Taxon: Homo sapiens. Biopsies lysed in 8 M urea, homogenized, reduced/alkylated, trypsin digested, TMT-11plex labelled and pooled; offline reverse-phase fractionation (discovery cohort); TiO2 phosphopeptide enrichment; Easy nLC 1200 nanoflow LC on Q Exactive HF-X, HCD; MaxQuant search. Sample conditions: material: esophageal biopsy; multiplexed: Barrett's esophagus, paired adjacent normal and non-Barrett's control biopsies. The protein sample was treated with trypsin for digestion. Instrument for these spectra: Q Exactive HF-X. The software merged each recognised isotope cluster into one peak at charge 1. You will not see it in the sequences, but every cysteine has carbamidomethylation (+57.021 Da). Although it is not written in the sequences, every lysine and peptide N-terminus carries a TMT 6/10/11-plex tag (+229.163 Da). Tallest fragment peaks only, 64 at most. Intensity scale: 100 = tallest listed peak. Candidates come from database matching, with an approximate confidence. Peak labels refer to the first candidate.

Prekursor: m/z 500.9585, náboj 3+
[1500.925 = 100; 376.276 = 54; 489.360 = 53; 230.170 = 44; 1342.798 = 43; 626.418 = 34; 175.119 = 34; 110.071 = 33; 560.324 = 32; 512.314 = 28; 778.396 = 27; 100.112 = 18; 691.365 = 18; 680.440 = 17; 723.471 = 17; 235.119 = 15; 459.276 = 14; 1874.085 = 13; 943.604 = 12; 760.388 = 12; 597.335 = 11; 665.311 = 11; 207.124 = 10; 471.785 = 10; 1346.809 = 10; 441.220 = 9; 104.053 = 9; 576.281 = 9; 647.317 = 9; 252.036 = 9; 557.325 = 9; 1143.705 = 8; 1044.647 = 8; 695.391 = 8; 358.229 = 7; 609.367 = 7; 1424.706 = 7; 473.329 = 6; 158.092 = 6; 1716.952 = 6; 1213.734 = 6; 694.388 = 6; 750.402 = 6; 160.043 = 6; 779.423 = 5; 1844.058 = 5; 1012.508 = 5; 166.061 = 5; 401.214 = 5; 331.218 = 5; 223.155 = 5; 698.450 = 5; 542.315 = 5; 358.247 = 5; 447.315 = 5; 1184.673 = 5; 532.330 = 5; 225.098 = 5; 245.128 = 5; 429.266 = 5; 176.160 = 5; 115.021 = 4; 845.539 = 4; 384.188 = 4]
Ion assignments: y1 +K = 376.276, y2 +I = 489.360, y3 +H = 626.418, y4 +P = 723.471, b1 +T = 331.218, b2 +Q = 459.276, b3 +T = 560.324, b4 +M = 691.365, b5 +S = 778.396, b7 +PH = 1012.508, b3-H2O = 542.315, b5-H2O = 760.388, a3 = 532.330, a5 = 750.402, Imm-M = 104.053, Imm-H = 110.071, cleaved tag = 230.170
Possible identities:
* TQTMSPHIK (prob. 99%)
Error: +0.1 ppm | Intensity explained: 41% | Backbone bonds with an ion: 8 of 8 | From protein: Adenosine 3'-phospho 5'-phosphosulfate transporter 2 (SLC35B3, Q9H1N7) | Position in protein: 52-60 | Observed mass: 1499.854 Da | Stretches of unproven order: none